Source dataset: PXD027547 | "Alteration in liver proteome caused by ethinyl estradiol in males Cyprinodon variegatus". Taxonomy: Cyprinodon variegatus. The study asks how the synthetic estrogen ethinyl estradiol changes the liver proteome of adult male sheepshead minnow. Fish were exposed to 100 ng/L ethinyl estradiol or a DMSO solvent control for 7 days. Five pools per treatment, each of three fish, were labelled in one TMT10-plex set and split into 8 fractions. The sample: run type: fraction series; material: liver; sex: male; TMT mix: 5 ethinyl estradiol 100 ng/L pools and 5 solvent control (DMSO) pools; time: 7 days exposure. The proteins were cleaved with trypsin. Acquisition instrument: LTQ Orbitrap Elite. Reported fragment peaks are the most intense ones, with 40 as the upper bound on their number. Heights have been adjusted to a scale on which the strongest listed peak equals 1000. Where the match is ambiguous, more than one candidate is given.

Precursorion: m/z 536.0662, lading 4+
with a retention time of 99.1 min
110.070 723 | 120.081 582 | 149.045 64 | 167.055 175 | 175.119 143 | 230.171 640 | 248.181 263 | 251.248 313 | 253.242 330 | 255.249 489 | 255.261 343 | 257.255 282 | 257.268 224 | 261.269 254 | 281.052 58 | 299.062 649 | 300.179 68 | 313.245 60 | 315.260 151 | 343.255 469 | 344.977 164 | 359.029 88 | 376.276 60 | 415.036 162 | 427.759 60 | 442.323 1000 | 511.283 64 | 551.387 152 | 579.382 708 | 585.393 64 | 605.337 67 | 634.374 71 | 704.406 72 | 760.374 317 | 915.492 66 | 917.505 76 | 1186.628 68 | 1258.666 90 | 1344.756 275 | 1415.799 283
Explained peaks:
175.119,y1
760.374,y6
1344.756,y10
1415.799,y11
343.255,b1
442.323,b2
579.382,b3
427.759,b6²⁺
315.260,a1
551.387,a3
585.393,internal GAVK(tmt)
110.070,immonium H
120.081,immonium F
230.171,whole tag
Plausible peptides:
1) (tmt)-IVHFAGAVK(tmt)PWSSQR (99%)
PTMs: a TMT 6/10/11-plex tag on the N-terminus and a TMT 6/10/11-plex tag on K9
Share of listed intensity explained: 55%
Taxon: Cyprinodon variegatus
Observed mass: 2140.236 Da